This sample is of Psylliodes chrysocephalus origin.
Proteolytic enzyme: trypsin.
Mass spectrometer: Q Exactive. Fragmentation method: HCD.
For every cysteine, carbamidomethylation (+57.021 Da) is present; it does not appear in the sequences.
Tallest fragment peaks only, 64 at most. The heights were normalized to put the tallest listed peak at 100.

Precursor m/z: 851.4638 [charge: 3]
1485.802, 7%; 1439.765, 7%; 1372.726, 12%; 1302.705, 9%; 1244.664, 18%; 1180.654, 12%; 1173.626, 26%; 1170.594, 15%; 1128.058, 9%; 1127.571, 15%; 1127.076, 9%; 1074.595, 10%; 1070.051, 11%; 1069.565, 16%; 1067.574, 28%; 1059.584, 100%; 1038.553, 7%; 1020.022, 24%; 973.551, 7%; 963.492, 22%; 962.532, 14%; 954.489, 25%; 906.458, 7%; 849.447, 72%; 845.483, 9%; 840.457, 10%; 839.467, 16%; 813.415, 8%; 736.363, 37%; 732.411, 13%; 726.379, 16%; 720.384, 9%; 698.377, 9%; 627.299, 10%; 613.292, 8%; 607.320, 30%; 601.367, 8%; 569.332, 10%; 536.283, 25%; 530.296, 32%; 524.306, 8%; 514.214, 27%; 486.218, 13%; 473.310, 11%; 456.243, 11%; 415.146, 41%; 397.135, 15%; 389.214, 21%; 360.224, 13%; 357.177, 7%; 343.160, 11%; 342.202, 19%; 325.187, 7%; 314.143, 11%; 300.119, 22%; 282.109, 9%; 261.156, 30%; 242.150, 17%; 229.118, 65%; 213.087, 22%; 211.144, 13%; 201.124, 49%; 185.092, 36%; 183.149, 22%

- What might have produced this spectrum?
  DLIGGLEQQLLQANPILEAFGNAK (0.99)

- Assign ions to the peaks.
  183.149 is int. PI-CO; 201.124 is a2+; 211.144 is int. PI; 229.118 is b2+; 242.150 is int. QL; 314.143 is int. QAN; 325.187 is int. NPI; 342.202 is b3+; 357.177 is int. GGLE; 389.214 is y4+; 456.243 is b5+; 524.306 is int. PILEA; 530.296 is y10++; 536.283 is y5+; 569.332 is b6+; 607.320 is y6+; 698.377 is b7+; 736.363 is y7+; 849.447 is y8+; 954.489 is b9+; 962.532 is y9+; 1059.584 is y10+; 1067.574 is b10+; 1173.626 is y11+; 1180.654 is b11+; 1244.664 is y12+; 1372.726 is y13+; 1485.802 is y14+

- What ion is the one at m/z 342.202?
  The peak at m/z 342.202 is the ion b3+, which here means the first 3 residues (DLI), charge 1+.